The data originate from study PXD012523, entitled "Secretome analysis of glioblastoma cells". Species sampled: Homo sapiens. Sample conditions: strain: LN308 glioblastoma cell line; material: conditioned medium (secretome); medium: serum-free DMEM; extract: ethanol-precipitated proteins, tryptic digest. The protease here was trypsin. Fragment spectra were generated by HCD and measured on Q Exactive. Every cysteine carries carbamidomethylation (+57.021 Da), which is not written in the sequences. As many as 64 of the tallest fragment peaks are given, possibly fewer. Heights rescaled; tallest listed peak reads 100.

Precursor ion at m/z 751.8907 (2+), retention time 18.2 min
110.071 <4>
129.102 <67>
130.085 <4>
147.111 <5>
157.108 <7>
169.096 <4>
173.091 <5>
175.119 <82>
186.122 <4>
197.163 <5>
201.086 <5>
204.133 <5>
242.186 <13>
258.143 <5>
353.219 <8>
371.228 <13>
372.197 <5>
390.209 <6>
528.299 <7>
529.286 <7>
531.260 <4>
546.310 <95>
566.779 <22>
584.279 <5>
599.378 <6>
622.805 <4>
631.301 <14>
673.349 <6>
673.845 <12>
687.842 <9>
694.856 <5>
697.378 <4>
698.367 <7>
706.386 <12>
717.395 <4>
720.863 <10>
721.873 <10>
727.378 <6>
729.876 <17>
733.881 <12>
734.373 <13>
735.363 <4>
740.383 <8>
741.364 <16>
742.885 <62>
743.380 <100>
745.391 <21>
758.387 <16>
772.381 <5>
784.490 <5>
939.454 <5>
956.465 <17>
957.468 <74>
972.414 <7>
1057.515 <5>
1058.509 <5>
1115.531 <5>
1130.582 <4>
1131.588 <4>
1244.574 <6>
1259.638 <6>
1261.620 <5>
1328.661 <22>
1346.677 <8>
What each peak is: y1-18 157.108; y1 175.119; b2 242.186; b3-18 353.219; b3 371.228; internal GTGR 372.197; y5-18 528.299; y5-17 529.286; b4 531.260; y5 546.310; y10(2+) 566.779; internal PDGTGR 584.279; y11(2+) 631.301; y12(2+) 687.842; a6 717.395; b6-18 727.378; y7-18 740.383; y7-17 741.364; prec-18(2+) 742.885; prec-17(2+) 743.380; b6 745.391; y7 758.387; b8-18 939.454; b8 957.468; b10 1115.531; y11-17 1244.574; b12 1328.661
Best candidate: KLECTLPDGTGRR, 99%
Chemical formula: C61H107N21O21S; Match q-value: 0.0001; Protein: Nidogen-2 (NID2, Q14112); Species: Homo sapiens; Order not fixed by the main ion series: T5-L6, P7-D8, G9-T10, G11-R12